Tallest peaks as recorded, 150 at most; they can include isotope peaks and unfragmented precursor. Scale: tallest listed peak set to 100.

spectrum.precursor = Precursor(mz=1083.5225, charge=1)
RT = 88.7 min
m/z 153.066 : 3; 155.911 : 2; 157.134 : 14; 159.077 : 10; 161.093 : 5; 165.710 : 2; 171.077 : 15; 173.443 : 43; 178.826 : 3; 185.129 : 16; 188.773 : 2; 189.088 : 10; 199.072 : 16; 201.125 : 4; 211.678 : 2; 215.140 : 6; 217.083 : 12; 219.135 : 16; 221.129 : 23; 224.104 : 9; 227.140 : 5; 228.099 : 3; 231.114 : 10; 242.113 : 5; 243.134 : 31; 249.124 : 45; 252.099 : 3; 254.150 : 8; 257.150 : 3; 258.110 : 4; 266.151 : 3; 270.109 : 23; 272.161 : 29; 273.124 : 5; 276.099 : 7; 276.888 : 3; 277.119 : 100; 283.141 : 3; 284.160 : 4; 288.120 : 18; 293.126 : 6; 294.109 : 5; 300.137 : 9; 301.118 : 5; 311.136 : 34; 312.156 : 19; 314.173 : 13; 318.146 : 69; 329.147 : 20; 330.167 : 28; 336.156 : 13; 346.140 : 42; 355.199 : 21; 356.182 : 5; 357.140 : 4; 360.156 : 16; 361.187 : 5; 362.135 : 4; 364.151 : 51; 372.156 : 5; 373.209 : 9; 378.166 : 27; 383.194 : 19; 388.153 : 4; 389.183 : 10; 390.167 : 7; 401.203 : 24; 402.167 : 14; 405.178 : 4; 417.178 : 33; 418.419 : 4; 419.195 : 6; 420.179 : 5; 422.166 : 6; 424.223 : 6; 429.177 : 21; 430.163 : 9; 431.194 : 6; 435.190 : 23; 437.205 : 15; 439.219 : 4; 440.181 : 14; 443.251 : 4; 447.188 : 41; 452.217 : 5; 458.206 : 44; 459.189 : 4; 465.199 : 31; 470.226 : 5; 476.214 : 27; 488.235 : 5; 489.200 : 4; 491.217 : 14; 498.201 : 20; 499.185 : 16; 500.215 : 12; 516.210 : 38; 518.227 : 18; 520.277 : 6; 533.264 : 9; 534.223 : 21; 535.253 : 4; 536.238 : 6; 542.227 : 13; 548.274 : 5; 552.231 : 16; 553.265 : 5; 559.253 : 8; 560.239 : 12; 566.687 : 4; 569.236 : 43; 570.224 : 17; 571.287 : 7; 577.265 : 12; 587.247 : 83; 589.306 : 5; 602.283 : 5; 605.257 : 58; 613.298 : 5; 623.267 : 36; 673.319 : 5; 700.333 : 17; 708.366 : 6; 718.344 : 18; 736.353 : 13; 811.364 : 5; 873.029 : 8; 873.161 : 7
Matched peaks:
- 219.135: y2
- 189.088: b2
- 336.156: b3
- 465.199: b4
- 552.231: b5
- 623.267: b6
- 736.353: b7
- 201.125: y2-18
- 330.167: y3-18
- 443.251: y4-18
- 534.223: b5-18
- 605.257: b6-18
- 718.344: b7-18
- 161.093: a2
- 437.205: a4
Candidate: STFESALESL - good
Modifications: none | Formula: C47H74N10O19 | Precursor error: +1.9 ppm | Share of listed intensity explained: 15% | From protein: Fanconi anemia group J protein (BRIP1, Q9BX63) | Measured neutral mass: 1082.515 Da | Order not fixed by the main ion series: S1-T2, S9-L10

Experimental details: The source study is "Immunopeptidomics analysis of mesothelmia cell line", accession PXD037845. Species of origin: Homo sapiens. Measurement was carried out with no protease digestion. Acquisition instrument: Orbitrap Fusion.